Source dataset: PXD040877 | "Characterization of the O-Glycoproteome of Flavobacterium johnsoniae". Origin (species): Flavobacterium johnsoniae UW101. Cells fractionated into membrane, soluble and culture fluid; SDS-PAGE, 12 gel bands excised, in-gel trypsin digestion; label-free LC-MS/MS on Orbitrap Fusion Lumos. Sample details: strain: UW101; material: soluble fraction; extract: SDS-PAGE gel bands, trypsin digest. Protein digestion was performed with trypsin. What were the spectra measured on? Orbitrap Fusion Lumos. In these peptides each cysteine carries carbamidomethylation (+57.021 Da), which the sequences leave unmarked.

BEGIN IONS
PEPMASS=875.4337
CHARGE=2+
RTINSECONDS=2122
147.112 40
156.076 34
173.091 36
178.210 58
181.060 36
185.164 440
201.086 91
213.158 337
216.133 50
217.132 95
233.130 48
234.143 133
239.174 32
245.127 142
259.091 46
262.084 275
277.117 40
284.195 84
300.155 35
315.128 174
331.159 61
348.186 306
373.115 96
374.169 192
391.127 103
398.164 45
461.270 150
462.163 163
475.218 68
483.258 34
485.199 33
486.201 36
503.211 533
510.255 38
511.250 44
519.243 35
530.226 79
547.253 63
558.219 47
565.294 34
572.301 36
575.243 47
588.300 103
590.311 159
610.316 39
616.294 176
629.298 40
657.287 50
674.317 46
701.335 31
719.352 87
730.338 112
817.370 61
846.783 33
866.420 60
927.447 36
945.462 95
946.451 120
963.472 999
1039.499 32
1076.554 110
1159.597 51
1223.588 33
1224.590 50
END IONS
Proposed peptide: LVAENM[Oxidation]IPFEEINSK
Assignment confidence: high
Elemental formula: C77H124N18O26S
Calculated mass: 1748.8655 Da
Mass error: -7.2 ppm
Explained intensity: 84%
Backbone bonds with an ion: 12 of 14
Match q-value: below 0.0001
Protein match: Glu/Leu/Phe/Val dehydrogenase, C terminal (Fjoh_0457, A5FMS4)
Neutral mass: 1748.853 Da
Ions assigned: 147.112 y1, 173.091 int(AE-CO), 185.164 a2, 201.086 int(AE), 213.158 b2, 216.133 y2-H2O, 217.132 int(PF-CO), 234.143 y2, 245.127 int(PF), 259.091 int(EE), 262.084 int(NM[Oxidation]), 277.117 int(FE), 284.195 b3, 300.155 int(VAE), 315.128 int(AEN), 331.159 y3-NH3, 348.186 y3, 373.115 int(ENM[Oxidation]-H2O), 374.169 int(PFE), 391.127 int(ENM[Oxidation]), 461.270 y4, 462.163 int(AENM[Oxidation]), 503.211 int(PFEE), 510.255 b5-NH3, 519.243 int(FEEI), 572.301 y5-H2O, 590.311 y5, 610.316 b6-CH4SO, 616.294 int(PFEEI), 657.287 b6-NH3, 674.317 b6, 719.352 y6, 730.338 int(PFEEIN), 866.420 y7, 945.462 y8-H2O, 946.451 y8-NH3, 963.472 y8, 1076.554 y9, 1159.597 y10-CH4SO, 1223.588 y10